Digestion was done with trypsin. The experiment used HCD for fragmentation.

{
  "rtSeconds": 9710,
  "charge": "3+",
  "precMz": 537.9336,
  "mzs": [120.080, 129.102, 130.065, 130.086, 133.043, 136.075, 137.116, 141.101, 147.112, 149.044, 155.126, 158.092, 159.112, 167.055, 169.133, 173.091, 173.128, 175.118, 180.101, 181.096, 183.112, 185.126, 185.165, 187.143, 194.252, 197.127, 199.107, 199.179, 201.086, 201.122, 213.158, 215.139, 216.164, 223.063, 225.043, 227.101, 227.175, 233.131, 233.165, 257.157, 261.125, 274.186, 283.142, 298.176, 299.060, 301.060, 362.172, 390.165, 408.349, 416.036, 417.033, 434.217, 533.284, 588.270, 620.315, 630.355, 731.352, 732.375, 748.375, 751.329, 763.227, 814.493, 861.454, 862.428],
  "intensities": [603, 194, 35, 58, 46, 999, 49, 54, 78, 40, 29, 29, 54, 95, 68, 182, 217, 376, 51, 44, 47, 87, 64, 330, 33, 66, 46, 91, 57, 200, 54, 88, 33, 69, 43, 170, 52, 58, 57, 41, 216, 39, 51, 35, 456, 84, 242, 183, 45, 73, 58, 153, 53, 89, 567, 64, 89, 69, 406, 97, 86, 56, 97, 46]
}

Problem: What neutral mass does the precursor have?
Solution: First m/z − 1.00728, then × 3: 1610.779 Da.

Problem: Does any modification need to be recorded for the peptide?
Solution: Yes. Modification entry: oxidation on M1 and carbamidomethylation on C11.

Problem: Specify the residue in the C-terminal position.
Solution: Arginine, symbol R.

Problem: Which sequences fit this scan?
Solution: M(+15.99)ITPEYLQSVC(+57.02)VR, probability 99%

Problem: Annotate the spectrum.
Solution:
| m/z | ion |
|---|---|
| 175.118 | y1 |
| 274.186 | y2 |
| 434.217 | y3 |
| 533.284 | y4 |
| 620.315 | y5 |
| 748.375 | y6 |
| 861.454 | y7 |
| 261.125 | b2 |
| 362.172 | b3 |
| 588.270 | b5 |
| 751.329 | b6 |
| 158.092 | y1-NH3 |
| 257.157 | y2-NH3 |
| 731.352 | y6-NH3 |
| 197.127 | b2-CH4SO |
| 298.176 | b3-CH4SO |
| 233.131 | a2 |
| 181.096 | internal TP-H2O |
| 187.143 | internal IT-CO |
| 199.107 | internal TP |
| 215.139 | internal IT |
| 227.101 | internal PE |
| 390.165 | internal PEY |
| 133.043 | imm C(cam) |
| 136.075 | imm Y |

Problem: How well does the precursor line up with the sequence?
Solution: Against the calculated m/z of 537.9338, the error is -0.4 ppm.

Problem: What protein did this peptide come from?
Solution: LisH domain-containing protein ARMC9 (ARMC9, Q7Z3E5), residues 260 to 272.